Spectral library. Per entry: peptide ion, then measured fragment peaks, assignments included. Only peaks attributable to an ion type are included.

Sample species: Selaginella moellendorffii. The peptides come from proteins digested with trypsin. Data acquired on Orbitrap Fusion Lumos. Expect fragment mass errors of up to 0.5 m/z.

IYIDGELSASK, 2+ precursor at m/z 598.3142
(249.26 : 0.13) a2
(277.14 : 0.21) b2
(305.29 : 0.02) y3
(390.26 : 0.05) b3
(391.23 : 0.02) b3 13C
(392.39 : 0.04) y4
(393.24 : 0.01) y4 13C
(589.60 : 0.11) p-H2O(2+)
(691.53 : 0.17) y7 or b6
(804.65 : 0.05) b7
(805.64 : 0.02) b7 13C
(806.59 : 0.38) y8
(807.57 : 0.12) y8 13C
(891.62 : 0.02) b8
(901.64 : 0.02) y9-H2O
(919.69 : 1.00) y9
(920.64 : 0.38) y9 13C
(1082.76 : 0.07) y10
(1083.70 : 0.03) y10 13C
Assignment confidence: 99%